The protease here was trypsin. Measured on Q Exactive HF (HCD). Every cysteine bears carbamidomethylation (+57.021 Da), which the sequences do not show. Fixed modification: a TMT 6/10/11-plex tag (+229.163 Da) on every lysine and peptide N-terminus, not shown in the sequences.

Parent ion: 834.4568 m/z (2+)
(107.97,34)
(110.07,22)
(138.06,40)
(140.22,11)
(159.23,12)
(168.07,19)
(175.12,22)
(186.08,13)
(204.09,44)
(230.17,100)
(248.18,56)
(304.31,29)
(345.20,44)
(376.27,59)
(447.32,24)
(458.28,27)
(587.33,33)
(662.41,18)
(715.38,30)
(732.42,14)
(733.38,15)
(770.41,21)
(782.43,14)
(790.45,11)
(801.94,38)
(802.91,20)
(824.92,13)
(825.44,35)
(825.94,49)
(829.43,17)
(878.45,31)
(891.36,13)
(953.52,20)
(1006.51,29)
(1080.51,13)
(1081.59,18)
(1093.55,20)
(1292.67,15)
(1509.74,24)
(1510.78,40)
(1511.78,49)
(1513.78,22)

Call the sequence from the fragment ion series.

The precursor has m/z 834.4568 and charge 2+, which gives a neutral mass of 1666.899 Da.

y series (read from the C-terminus; start 19.018, water plus a proton):
y1 376.27: +357.25 = K(+229.16)
y2 447.32: +71.05 = A
y4 662.41: +215.09 = a gap that could be N + T, or Q + S
y5 790.45: +128.04 = Q
y6 953.52: +163.07 = Y
y7 1081.59: +128.07 = Q
From the final y ion to the full peptide (MH+): 586.32 = a gap of unknown composition

b fragments, read from the N-terminus, starting with one proton (1.007):
b1 345.20: +344.19 = D with the terminal +229.16
b2 458.28: +113.08 = L/I
b3 587.33: +129.05 = tentatively E
b4 715.38: +128.05 = Q
b5 878.45: +163.07 = Y
b6 1006.51: +128.06 = Q
b7 1093.55: +87.04 = S
MH+ less water exceeds the last b ion by 556.35, corresponding to a gap of unknown composition

The complement of y 447.32 lies 128.04 from b 1093.55: Q

Together the steps give DL[129.05]QYQSQAK, with each open stretch written as its mass. Leu and Ile weigh the same, so both are written L.

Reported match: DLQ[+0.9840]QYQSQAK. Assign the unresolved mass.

129.05 = Q[+0.9840] (calculated 129.043)
Total: 1666.893 Da calculated, 1666.899 Da from the precursor.

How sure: 0.99
Labelled peaks:
whole tag 230.17
y1 376.27
precursor-NH3(2+) 825.94
b1 345.20
precursor-H2O(2+) 825.44
b3 587.33
b5 878.45
b4 715.38
b6 1006.51
b2 458.28
y2 447.32
b7 1093.55
y6 953.52
y7 1081.59
y4 662.41
y5 790.45